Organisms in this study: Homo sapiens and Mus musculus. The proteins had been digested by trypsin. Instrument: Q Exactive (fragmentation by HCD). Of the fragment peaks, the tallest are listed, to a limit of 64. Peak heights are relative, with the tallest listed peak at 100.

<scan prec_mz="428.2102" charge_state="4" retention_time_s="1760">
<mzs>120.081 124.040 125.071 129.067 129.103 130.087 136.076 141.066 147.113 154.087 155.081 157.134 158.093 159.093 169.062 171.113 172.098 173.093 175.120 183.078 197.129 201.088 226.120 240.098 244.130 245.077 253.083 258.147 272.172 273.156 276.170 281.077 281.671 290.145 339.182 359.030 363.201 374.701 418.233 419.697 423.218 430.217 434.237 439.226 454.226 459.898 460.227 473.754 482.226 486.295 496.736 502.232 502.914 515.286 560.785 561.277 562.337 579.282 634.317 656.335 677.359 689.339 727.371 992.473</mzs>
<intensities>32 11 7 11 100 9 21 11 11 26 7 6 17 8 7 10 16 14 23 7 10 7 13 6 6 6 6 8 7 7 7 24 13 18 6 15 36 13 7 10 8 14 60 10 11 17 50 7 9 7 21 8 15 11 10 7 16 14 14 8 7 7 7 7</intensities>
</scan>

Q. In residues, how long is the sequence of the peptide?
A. 15 amino acid residues.

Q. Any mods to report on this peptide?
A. Yes, it has deamidation on Q8.

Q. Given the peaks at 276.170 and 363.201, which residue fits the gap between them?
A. The gap comes to 87.031. The residue that fits is serine (S), residue mass 87.032.

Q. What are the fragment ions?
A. [(175.120, "y1"), (276.170, "y2"), (363.201, "y3"), (434.237, "y4"), (562.337, "y5"), (281.671, "y5^2+"), (677.359, "y6"), (339.182, "y6^2+"), (374.701, "y7^2+"), (439.226, "y8^2+"), (992.473, "y9"), (496.736, "y9^2+"), (560.785, "y10^2+"), (634.317, "y11^2+"), (423.218, "y11^3+"), (273.156, "y5-17^2+"), (430.217, "y8-18^2+"), (689.339, "y12-18^2+"), (169.062, "b2-17"), (158.093, "a2"), (120.081, "immonium F")]

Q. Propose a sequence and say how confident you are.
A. NAEQFKDQ(deam)ADKASTR
P(correct): 99%

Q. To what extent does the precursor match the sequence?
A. Compared with the calculated m/z (428.2077), the error amounts to +5.9 ppm.

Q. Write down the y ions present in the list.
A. y1, y2, y3, y4, y5, y6, y7, y8, y9, y10 and y11.